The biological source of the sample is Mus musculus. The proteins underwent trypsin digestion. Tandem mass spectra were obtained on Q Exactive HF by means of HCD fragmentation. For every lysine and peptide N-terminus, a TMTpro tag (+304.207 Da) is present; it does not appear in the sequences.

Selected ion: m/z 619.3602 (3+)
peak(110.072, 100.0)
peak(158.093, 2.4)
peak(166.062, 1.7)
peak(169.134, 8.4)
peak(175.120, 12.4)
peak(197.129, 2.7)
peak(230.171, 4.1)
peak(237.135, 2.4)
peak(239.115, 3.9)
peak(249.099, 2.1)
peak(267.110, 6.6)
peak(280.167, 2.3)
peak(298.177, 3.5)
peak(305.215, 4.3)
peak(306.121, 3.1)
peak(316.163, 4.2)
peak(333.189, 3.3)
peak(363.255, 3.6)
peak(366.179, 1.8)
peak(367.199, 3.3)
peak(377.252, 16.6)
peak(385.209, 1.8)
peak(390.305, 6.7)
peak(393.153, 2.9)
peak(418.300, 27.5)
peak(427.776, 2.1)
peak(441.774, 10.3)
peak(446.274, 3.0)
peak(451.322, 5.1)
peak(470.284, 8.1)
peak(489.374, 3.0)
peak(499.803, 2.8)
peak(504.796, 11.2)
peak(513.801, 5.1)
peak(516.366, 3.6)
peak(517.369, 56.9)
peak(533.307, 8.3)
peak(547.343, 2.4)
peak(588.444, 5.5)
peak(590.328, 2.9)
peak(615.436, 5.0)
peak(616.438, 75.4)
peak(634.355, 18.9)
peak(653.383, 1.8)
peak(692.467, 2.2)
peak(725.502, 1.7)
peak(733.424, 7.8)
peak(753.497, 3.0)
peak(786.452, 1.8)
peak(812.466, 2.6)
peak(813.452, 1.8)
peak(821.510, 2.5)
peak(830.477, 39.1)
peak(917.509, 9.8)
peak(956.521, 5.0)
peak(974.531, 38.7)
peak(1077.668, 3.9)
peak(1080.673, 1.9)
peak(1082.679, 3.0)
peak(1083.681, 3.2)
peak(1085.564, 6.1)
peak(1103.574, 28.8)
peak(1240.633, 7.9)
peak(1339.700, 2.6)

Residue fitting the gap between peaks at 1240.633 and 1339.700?
The match is valine (V): gap 99.067, residue mass 99.068.

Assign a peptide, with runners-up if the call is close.
LVVHEGSPVTSISAR - 99%

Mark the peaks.
110.072 immonium H; 158.093 y1-NH3+; 169.134 internal PV-CO; 175.120 y1+; 197.129 internal PV; 237.135 internal VH; 239.115 internal HE-CO; 249.099 internal HE-H2O; 267.110 internal HE; 280.167 internal PVT-H2O; 298.177 internal PVT; 305.215 intact tag; 316.163 y3-NH3+; 333.189 y3+; 366.179 internal VHE; 377.252 b4++; 385.209 internal SPVT; 390.305 a1+; 418.300 b1+; 441.774 b5++; 446.274 y4+; 470.284 b6++; 489.374 a2+; 504.796 b7-H2O++; 513.801 b7++; 517.369 b2+; 533.307 y5+; 588.444 a3+; 616.438 b3+; 634.355 y6+; 653.383 b10-H2O++; 725.502 a4+; 733.424 y7+; 753.497 b4+; 812.466 y8-H2O+; 813.452 y8-NH3+; 830.477 y8+; 917.509 y9+; 956.521 y10-H2O+; 974.531 y10+; 1085.564 y11-H2O+; 1103.574 y11+; 1240.633 y12+; 1339.700 y13+

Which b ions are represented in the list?
b1, b2, b3, b4, b5, b6 and b7.

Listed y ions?
y1, y3, y4, y5, y6, y7, y8, y9, y10, y11, y12 and y13.

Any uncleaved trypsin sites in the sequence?
Missed cleavages: none.

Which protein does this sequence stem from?
WD repeat-containing protein 13 (Wdr13, Q91V09), residues 346 to 360.